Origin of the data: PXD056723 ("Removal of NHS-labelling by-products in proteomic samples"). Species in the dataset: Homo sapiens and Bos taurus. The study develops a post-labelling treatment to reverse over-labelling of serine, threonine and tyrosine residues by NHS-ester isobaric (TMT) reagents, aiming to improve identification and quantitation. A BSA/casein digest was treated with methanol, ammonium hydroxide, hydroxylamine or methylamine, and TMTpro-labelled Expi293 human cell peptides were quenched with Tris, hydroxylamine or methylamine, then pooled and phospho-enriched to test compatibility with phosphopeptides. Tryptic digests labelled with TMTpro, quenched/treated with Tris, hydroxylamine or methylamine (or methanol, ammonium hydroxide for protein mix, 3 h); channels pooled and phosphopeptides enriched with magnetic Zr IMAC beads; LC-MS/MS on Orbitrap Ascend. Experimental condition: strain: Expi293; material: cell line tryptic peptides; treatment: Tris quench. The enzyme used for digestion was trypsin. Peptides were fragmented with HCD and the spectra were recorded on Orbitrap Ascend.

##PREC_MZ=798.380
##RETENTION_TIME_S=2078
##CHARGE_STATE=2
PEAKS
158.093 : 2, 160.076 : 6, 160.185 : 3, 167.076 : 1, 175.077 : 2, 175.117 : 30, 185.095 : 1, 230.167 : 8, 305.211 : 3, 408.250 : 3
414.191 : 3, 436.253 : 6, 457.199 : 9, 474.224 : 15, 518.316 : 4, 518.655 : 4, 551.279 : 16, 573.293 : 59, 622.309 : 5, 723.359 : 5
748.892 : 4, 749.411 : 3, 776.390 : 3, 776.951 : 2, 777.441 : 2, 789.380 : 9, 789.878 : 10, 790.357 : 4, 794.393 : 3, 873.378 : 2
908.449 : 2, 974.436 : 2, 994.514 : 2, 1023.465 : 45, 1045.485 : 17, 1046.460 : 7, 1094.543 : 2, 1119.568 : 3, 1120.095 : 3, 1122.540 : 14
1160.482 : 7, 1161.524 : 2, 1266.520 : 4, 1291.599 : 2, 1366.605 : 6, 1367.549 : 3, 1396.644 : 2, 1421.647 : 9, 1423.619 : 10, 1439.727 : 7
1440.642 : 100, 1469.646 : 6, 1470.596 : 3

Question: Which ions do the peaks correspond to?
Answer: 158.093 (y1-NH3), 175.117 (y1), 305.211 (cleaved tag), 408.250 (a1), 436.253 (b1), 457.199 (y4-NH3), 474.224 (y4), 551.279 (b2), 573.293 (y5), 622.309 (b3), 723.359 (b4), 776.390 (b5-H2O), 789.380 (precursor-H2O++), 789.878 (precursor-NH3++), 794.393 (b5), 908.449 (b6), 974.436 (y9), 1023.465 (b7), 1045.485 (y10), 1094.543 (a8), 1122.540 (b8), 1421.647 (b11)

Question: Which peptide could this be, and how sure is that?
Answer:
- (tmtpro)-MDATANDVPSDR - high, 99%

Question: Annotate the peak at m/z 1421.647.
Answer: m/z 1421.647, ion b11, the first 11 residues (MDATANDVPSD), charge 1+.

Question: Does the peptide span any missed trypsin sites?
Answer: It has none.

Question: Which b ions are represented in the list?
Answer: b1, b2, b3, b4, b5, b6, b7, b8 and b11.